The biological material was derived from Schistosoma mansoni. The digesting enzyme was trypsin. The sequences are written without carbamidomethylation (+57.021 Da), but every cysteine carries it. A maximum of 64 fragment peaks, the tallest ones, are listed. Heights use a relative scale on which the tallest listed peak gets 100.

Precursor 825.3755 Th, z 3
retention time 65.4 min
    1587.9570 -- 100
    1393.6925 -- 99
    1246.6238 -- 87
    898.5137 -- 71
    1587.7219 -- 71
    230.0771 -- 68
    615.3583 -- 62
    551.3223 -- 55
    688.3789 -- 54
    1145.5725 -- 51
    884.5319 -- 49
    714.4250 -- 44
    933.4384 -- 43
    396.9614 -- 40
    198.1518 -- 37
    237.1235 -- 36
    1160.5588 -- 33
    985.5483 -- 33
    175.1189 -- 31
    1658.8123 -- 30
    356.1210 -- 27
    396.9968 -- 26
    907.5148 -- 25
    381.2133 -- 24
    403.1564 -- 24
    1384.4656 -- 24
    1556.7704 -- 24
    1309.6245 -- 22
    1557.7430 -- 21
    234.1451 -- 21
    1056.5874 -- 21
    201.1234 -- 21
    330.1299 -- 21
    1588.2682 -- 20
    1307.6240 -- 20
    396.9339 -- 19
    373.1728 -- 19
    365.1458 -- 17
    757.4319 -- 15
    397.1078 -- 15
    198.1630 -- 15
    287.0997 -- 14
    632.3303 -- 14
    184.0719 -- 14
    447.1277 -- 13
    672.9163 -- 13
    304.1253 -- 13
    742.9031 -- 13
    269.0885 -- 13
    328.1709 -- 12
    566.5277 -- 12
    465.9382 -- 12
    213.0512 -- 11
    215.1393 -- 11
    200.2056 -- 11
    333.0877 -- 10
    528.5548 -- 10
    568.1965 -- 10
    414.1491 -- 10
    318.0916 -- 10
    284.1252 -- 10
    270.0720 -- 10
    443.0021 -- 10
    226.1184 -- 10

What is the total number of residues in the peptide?
22 residues in total.

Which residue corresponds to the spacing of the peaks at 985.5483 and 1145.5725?
Taking the difference yields 160.0242, in agreement with cysteine (C) with carbamidomethylation, residue mass 160.0306.

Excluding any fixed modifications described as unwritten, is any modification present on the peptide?
No, nothing to report.

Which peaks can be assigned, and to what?
234.1451 is y2 +SK | 381.2133 is y3 +F | 551.3223 is y5 +GI | 688.3789 is y6 +H | 898.5137 is y8 +PL | 985.5483 is y9 +S | 1145.5725 is y10 +C | 1246.6238 is y11 +T | 1393.6925 is y12 +F | 1556.7704 is y13 +Y | 230.0771 is b2 +ND | 287.0997 is b3 +G | 447.1277 is b4 +C | 213.0512 is b2-NH3 | 269.0885 is b3-H2O | 270.0720 is b3-NH3 | 333.0877 is int(DGC) | 373.1728 is int(DGVT)

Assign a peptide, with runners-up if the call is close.
NDGCVDGVTYFTCSPLHGIFSK (99%)

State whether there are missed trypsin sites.
Count: 0.

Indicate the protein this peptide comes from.
Putative cyln2 (Cytoplasmic linker protein-115) (Clip-115) (A0A3Q0KGG5), residues 59 to 80 (other genes whose proteins hold it: 1).